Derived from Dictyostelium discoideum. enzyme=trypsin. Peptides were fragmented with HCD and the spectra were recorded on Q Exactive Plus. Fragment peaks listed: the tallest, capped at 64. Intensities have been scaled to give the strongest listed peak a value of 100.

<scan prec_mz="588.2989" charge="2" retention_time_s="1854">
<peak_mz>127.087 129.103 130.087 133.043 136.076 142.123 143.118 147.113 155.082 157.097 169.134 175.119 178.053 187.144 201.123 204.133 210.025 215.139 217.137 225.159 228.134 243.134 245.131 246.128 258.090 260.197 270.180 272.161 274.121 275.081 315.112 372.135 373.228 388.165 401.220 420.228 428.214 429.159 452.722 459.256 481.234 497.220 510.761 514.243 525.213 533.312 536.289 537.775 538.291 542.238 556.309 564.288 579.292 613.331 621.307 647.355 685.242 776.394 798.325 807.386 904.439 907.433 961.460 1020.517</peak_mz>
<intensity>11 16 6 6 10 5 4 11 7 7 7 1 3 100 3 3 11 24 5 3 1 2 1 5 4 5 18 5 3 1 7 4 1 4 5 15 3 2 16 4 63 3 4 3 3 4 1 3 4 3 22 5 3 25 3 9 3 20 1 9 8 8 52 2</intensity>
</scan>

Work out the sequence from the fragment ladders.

The precursor, m/z 588.2989 with charge state 2+, has neutral mass 1174.583 Da.

y ions, from the C-terminus, starting at water plus a proton (19.018):
y1 147.113: +128.095 = K
y2 260.197: +113.084 = L/I
y3 420.228: +160.031 = C(+57.02)
y4 533.312: +113.084 = L/I
y5 647.355: +114.043 = N
y6 807.386: +160.031 = C(+57.02)
y7 904.439: +97.053 = P
y8 961.460: +57.021 = G
The whole peptide (MH+) lies 214.13 above the last y ion, matching a gap that could be L/I + T

The b series is read from the N-terminus and starts from a proton (1.007):
b2 215.139: +214.132 = a gap that could be L/I + T
b3 272.161: +57.022 = G

These steps get as far as [214.132]GPC(cam)NLC(cam)LK, leaving the gaps open. Read L as L or I.

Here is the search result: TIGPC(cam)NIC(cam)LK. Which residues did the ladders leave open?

TI weighs 214.132, for the gap of 214.132.
Whole peptide: calculated 1174.584 Da, measured 1174.583.

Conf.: 99%
Annotated peaks:
ion	m/z
int. GP-CO	127.087
y1-H2O	129.103
y1-NH3	130.087
imm C(cam)	133.043
y1	147.113
int. GP	155.082
a2	187.144
b2	215.139
int. NI	228.134
int. IC(cam)-CO	246.128
int. PC(cam)	258.090
y2	260.197
b3	272.161
int. IC(cam)	274.121
int. C(cam)N	275.081
int. GPC(cam)	315.112
int. PC(cam)N	372.135
int. C(cam)NI	388.165
y3	420.228
int. GPC(cam)N	429.159
y7++	452.722
y8++	481.234
y4	533.312
y9++	537.775
p-H2O++	579.292
y5	647.355
y6	807.386
y7	904.439
y8	961.460